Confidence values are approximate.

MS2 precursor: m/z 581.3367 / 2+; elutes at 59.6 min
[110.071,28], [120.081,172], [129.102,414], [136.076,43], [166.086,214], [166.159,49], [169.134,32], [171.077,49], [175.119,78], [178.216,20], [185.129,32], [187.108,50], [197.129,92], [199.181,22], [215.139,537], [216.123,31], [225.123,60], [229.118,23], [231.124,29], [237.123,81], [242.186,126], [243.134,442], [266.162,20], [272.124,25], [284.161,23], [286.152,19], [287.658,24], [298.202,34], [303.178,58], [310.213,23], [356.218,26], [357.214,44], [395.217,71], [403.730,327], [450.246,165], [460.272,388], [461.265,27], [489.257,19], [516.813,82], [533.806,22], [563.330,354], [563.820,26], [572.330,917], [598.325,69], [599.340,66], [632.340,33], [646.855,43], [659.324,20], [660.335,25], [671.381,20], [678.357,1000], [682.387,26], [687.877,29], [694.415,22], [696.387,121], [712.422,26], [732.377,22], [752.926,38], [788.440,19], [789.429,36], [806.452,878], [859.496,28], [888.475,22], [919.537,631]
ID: EIIKDIFQR - 99%
PTMs: none
Share of listed intensity explained: 78%
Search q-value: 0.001
Source protein: 5-formyltetrahydrofolate cyclo-ligase (MTHFS, P49914)
Organism: Homo sapiens
Neutral mass: 1160.659 Da
Peak annotations: {"175.119": "y1", "303.178": "y2", "450.246": "y3", "563.330": "y4", "678.357": "y5", "806.452": "y6", "403.730": "y6++", "919.537": "y7", "460.272": "y7++", "516.813": "y8++", "243.134": "b2", "356.218": "b3", "599.340": "b5", "712.422": "b6", "859.496": "b7", "286.152": "y2-NH3", "788.440": "y6-H2O", "789.429": "y6-NH3", "395.217": "y6-NH3++", "225.123": "b2-H2O", "694.415": "b6-H2O", "215.139": "a2", "572.330": "precursor-H2O++", "229.118": "int. DI", "242.186": "int. IK", "357.214": "int. IKD", "120.081": "Imm-F"}

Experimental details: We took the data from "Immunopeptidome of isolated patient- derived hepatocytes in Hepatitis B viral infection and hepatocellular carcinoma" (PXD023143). Taxonomy: Homo sapiens. Sample conditions: extract: HLA-I bound peptides (immunoprecipitation). The peptides were not produced by a protease digestion step. Instrument: Orbitrap Fusion Lumos, HCD.